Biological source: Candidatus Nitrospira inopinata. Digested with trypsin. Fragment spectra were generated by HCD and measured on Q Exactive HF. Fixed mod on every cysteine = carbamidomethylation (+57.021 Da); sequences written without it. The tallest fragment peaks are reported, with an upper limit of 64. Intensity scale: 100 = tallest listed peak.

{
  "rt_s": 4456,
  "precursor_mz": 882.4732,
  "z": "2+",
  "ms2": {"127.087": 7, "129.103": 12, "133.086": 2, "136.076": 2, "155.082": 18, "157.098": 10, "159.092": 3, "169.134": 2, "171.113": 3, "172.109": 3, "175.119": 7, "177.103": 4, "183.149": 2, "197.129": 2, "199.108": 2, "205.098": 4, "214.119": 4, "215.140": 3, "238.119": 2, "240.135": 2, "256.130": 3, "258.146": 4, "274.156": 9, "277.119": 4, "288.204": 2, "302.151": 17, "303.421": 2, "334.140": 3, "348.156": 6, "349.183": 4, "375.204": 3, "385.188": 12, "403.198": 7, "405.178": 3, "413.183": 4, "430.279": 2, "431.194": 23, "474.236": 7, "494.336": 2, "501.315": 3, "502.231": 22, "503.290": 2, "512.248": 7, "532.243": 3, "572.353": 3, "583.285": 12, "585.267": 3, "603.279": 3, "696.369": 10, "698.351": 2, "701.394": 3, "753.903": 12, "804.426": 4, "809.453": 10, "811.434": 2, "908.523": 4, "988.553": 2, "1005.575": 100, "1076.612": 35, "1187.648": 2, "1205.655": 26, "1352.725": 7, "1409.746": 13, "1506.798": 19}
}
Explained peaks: 175.119 -> y1; 349.183 -> y3; 512.248 -> y4; 583.285 -> y5; 696.369 -> y6; 809.453 -> y7; 908.523 -> y8; 1005.575 -> y9; 503.290 -> y9 2+; 1076.612 -> y10; 1205.655 -> y11; 1352.725 -> y12; 1409.746 -> y13; 1506.798 -> y14; 753.903 -> y14 2+; 804.426 -> y15 2+; 157.098 -> b1; 258.146 -> b2; 988.553 -> y9-NH3; 1187.648 -> y11-H2O; 240.135 -> b2-H2O; 129.103 -> a1; 127.087 -> int(PG-CO); 155.082 -> int(PG); 169.134 -> int(PV-CO); 171.113 -> int(TP-CO); 177.103 -> int(GF-CO); 197.129 -> int(PV); 199.108 -> int(TP); 205.098 -> int(GF); 238.119 -> int(TPG-H2O); 256.130 -> int(TPG); 277.119 -> int(FE); 302.151 -> int(PGF); 334.140 -> int(GFE); 348.156 -> int(FEA); 403.198 -> int(TPGF); 405.178 -> int(GFEA); 431.194 -> int(PGFE); 494.336 -> int(PVLLA); 502.231 -> int(PGFEA); 136.076 -> imm Y
Candidate: [Carbamyl]-ITPGFEAPVLLAYSSR
Probability correct: 0.85
Alternative assignments: something unlisted (confidence 0.15)
Modified residues: carbamylation on the N-terminus
Molecular formula: C81H126N20O24
Precursor mass error: +3.7 ppm
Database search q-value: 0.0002
Measured neutral mass: 1762.932 Da
Stretches of unproven order: none